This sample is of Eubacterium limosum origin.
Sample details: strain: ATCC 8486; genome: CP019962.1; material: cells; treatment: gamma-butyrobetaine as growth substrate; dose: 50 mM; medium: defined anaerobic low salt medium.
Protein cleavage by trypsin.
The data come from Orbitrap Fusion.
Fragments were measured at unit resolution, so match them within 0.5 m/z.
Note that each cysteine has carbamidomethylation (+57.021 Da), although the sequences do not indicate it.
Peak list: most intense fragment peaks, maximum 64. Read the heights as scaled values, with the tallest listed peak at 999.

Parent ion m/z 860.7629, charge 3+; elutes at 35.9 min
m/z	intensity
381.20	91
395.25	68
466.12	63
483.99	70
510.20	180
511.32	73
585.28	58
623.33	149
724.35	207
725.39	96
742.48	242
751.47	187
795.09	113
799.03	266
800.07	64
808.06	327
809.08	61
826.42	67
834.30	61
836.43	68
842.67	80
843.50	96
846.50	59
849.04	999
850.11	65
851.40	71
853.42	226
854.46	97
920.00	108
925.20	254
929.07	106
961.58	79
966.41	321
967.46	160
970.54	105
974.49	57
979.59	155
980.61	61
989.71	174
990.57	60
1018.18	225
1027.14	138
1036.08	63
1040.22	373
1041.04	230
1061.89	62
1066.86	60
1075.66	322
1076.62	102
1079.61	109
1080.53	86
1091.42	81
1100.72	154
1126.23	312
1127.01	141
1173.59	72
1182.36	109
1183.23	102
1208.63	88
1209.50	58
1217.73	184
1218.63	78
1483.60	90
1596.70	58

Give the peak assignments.
m/z 381.20: y3
m/z 510.20: y4
m/z 623.33: y5
m/z 724.35: y6
m/z 853.42: y7
m/z 966.41: y8
m/z 1079.61: y9
m/z 1208.63: y10
m/z 795.09: y13++
m/z 925.20: y15++
m/z 989.71: y16++
m/z 1040.22: y17++
m/z 1075.66: y18++
m/z 1126.23: y19++
m/z 751.47: b13++
m/z 808.06: b14++
m/z 929.07: b16++
m/z 979.59: b17++
m/z 1036.08: b18++
m/z 1100.72: b19++
m/z 1217.73: b21++
m/z 836.43: y7-NH3
m/z 585.28: b6-H2O
m/z 974.49: b9-H2O
m/z 1483.60: b13-H2O
m/z 742.48: b13-H2O++
m/z 1596.70: b14-H2O
m/z 799.03: b14-H2O++
m/z 920.00: b16-H2O++
m/z 970.54: b17-H2O++
m/z 1027.14: b18-H2O++
m/z 1091.42: b19-H2O++
m/z 1182.36: b20++ or y20++
m/z 511.32: y4 isotope
m/z 725.39: y6 isotope
m/z 854.46: y7 isotope
m/z 967.46: y8 isotope
m/z 1080.53: y9 isotope
m/z 1209.50: y10 isotope

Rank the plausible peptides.
1) ESLTATEFINHEEILETLEYAK	confident